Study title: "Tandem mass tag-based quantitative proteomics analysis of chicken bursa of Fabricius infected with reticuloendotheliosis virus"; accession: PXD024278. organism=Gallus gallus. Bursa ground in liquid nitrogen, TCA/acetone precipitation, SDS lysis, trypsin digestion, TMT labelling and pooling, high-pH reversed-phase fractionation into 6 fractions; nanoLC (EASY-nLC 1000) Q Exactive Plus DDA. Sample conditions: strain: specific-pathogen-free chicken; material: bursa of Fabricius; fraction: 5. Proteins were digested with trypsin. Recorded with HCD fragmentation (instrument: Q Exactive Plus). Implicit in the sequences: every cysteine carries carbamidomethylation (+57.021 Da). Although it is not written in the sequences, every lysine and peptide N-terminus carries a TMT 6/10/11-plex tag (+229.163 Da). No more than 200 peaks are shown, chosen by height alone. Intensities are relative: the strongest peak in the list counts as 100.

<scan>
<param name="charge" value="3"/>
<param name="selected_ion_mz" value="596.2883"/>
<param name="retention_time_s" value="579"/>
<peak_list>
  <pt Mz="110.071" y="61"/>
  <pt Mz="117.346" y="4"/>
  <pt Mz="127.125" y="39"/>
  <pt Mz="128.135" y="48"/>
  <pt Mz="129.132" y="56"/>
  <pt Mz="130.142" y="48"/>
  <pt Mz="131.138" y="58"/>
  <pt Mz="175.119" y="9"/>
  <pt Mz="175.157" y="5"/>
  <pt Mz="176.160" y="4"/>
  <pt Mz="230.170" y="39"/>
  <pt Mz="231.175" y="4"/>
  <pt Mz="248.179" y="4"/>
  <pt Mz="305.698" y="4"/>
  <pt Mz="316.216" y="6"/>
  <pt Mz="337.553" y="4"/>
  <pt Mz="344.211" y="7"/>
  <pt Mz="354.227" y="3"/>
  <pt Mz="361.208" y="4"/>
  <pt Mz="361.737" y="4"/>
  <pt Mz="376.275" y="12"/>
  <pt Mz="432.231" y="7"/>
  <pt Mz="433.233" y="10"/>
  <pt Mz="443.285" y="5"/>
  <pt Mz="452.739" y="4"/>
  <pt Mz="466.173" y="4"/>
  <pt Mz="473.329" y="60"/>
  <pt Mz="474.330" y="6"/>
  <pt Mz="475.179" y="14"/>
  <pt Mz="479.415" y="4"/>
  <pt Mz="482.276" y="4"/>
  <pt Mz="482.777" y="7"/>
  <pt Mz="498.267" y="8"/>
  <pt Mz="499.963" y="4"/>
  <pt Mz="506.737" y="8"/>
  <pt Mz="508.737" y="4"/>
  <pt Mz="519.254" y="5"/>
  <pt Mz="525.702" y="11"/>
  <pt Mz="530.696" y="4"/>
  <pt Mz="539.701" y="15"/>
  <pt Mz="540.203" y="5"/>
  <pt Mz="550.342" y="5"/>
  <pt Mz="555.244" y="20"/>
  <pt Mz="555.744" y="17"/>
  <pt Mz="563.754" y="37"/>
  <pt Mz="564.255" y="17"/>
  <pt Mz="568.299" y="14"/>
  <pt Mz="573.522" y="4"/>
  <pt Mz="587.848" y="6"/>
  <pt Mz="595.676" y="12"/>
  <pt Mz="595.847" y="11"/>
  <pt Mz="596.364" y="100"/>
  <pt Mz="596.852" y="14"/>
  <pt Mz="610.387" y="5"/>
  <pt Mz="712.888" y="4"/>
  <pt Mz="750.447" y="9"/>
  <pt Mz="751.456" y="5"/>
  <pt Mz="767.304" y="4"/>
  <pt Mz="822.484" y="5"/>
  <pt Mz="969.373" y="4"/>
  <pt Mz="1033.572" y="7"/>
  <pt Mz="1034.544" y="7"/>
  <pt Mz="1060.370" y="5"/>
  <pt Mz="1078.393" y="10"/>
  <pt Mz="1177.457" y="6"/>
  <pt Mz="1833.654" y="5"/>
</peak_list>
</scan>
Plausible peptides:
- M(+15.99)HCCDEVHPK, probability 90%
Mods: oxidation on M1; Chemical formula: C68[13C]8H121N19[15N]2O22S3; Theoretical neutral mass: 1785.8366 Da; Bonds covered: 5 of 9
Identified fragments: y1 +K at 376.275, y2 +P at 473.329, y3 +H at 610.387, y3 2+ at 305.698, b5 2+ at 475.179, b6 +E at 1078.393, b6 2+ at 539.701, b7 +V at 1177.457, b5-H2O 2+ at 466.173, b6-H2O 2+ at 530.696, immonium H at 110.071, intact tag at 230.170, reporter ion at 127.125, reporter ion at 128.135, reporter ion at 129.132, reporter ion at 130.142, reporter ion at 131.138, intact tag isotope at 231.175, y2 isotope at 474.330, b6 2+ isotope at 540.203